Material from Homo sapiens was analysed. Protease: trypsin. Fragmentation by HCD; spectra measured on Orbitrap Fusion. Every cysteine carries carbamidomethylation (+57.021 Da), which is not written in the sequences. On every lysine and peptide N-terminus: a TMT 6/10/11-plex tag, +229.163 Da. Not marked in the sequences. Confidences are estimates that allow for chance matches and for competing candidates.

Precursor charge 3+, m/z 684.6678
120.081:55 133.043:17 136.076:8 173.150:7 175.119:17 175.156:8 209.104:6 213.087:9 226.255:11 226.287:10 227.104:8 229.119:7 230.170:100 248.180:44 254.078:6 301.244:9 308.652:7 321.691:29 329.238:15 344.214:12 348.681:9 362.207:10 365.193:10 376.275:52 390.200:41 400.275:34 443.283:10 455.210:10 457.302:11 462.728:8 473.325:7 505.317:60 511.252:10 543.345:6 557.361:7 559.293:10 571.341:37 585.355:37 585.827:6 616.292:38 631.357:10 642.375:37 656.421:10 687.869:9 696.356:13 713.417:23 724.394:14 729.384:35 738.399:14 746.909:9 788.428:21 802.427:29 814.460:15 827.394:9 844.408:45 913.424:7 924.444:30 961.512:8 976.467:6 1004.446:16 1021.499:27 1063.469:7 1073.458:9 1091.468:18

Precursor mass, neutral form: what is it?
Result 2050.982 Da; calc: (m/z − 1.00728) × 3.

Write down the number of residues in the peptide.
Its length is 13 residues.

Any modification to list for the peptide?
No reportable modification.

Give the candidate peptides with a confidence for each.
CPELDCSFTAHEK
Conf.: secure

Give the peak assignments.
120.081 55 imm. F
133.043 17 imm. C(cam)
136.076 8 n/a
173.150 7 n/a
175.119 17 n/a
175.156 8 n/a
209.104 6 int. AH
213.087 9 n/a
226.255 11 n/a
226.287 10 n/a
227.104 8 int. PE
229.119 7 int. LD
230.170 100 intact tag
248.180 44 n/a
254.078 6 n/a
301.244 9 n/a
308.652 7 n/a
321.691 29 y3²⁺
329.238 15 n/a
344.214 12 n/a
348.681 9 n/a
362.207 10 a1
365.193 10 n/a
376.275 52 y1
390.200 41 b1
400.275 34 n/a
443.283 10 n/a
455.210 10 int. PELD
457.302 11 n/a
462.728 8 n/a
473.325 7 n/a
505.317 60 y2
511.252 10 n/a
543.345 6 n/a
557.361 7 n/a
559.293 10 n/a
571.341 37 n/a
585.355 37 n/a
585.827 6 n/a
616.292 38 b3
631.357 10 n/a
642.375 37 y3
656.421 10 n/a
687.869 9 n/a
696.356 13 n/a
713.417 23 y4
724.394 14 n/a
729.384 35 b4
738.399 14 n/a
746.909 9 n/a
788.428 21 n/a
802.427 29 n/a
814.460 15 y5
827.394 9 n/a
844.408 45 b5
913.424 7 n/a
924.444 30 n/a
961.512 8 n/a
976.467 6 n/a
1004.446 16 b6
1021.499 27 n/a
1063.469 7 a7
1073.458 9 b7-H2O
1091.468 18 b7

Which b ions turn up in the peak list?
b1, b3, b4, b5, b6 and b7.

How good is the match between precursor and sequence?
Using the theoretical m/z of 684.6692, one obtains an error of -2.1 ppm.